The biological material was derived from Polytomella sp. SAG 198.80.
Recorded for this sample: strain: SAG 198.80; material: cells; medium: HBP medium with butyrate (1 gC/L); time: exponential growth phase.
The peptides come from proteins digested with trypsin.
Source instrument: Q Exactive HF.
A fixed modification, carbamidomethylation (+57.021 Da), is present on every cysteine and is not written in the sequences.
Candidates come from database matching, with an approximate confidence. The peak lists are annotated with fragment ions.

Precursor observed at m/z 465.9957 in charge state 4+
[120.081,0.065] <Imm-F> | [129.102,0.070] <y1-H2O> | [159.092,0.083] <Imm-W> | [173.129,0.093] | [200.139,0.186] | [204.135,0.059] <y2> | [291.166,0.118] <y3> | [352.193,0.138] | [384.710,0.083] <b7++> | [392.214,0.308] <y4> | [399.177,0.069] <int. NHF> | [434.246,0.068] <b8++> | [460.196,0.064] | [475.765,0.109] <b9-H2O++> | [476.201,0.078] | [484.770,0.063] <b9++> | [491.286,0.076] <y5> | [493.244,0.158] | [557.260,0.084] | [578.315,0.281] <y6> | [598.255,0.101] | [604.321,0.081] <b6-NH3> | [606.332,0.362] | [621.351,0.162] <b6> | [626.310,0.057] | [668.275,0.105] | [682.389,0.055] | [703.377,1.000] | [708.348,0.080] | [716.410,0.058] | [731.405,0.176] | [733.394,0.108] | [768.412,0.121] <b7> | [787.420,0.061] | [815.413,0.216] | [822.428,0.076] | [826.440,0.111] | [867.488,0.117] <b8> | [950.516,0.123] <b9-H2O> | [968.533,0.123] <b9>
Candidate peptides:
1) KLGANHFVTWESVTSGK [firm, 99%]
Precursor mass error: +0.4 ppm; Bonds covered: 9 of 16; Precursor neutral mass: 1859.954 Da; Order not shown by the fragments: K1-H6, W10-E11, G16-K17